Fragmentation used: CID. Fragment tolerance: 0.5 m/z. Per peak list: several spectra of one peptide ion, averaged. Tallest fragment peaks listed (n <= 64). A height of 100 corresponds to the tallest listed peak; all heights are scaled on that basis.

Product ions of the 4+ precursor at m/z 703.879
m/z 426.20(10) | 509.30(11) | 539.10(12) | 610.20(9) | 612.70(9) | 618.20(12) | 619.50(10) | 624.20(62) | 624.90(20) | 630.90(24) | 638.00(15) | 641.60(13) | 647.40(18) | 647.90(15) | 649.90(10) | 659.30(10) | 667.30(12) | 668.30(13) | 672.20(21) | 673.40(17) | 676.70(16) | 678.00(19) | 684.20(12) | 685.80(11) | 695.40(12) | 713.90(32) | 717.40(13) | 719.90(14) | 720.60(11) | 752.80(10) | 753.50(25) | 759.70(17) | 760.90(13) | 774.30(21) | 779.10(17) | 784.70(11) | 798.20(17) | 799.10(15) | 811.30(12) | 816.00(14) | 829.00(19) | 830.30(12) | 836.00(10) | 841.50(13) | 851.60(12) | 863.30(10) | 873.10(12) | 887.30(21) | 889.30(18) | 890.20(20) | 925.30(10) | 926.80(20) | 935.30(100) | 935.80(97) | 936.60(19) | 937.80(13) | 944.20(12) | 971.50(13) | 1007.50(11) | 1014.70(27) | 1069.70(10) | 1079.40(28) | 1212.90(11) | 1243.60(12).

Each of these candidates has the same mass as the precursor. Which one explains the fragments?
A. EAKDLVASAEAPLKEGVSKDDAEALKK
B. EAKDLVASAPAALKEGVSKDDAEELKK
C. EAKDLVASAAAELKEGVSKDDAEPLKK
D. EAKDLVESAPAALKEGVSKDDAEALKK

D

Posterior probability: 99%
Peak identities:
935.30 y18^2
624.20 y18^3
713.90 y21-H2O^3
1079.40 y21^2
1014.70 y20^2
774.30 y7
887.30 y17^2
759.70 y14^2
816.00 y15^2
695.40 y13^2
851.60 y16^2
426.20 b4-H2O
659.30 y6